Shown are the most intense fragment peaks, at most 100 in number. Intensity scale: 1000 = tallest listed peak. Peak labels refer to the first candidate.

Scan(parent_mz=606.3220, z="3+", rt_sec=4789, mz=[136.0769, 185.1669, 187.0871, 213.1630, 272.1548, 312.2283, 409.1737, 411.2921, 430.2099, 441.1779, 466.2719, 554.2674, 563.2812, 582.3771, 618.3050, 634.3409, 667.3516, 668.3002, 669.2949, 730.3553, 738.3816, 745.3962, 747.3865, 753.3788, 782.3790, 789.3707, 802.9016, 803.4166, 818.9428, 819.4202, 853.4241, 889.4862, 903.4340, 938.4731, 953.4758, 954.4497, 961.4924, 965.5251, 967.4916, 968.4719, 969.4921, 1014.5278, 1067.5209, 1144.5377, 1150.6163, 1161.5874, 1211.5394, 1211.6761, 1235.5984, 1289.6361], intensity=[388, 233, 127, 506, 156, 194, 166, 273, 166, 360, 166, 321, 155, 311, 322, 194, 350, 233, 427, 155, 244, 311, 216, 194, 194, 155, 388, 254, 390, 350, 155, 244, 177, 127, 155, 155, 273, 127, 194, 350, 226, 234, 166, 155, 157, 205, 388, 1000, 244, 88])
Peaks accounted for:
a2+ 185.1669
b2+ 213.1630
b3+ 312.2283
b4+ 411.2921
y3+ 441.1779
y4+ 554.2674
y11++ 618.3050
y5+ 667.3516
y6+ 738.3816
y14++ 753.3788
y15++ 802.9016
y8+ 953.4758
b10+ 965.5251
y9+ 1067.5209
b12+ 1150.6163
y11+ 1235.5984
Sequence: VIVVGNPANTNALIM(ox)M(ox)K - 90%
Mods: oxidation on M15 and oxidation on M16
Precursor error: -8.0 ppm
Matched intensity: 33%
Source protein: Malate dehydrogenase (D915_004345, A0A2H1CF15)
Residues: 125-141
Protein's organism: Fasciola hepatica
Precursor neutral mass: 1815.944 Da

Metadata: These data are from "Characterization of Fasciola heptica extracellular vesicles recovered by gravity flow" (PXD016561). Derived from Fasciola hepatica. Recorded for this sample: material: extracellular vesicles from excretory-secretory products; time: adult stage, 5 h culture; extract: gravity flow dialysis isolation. Digestion protease: trypsin.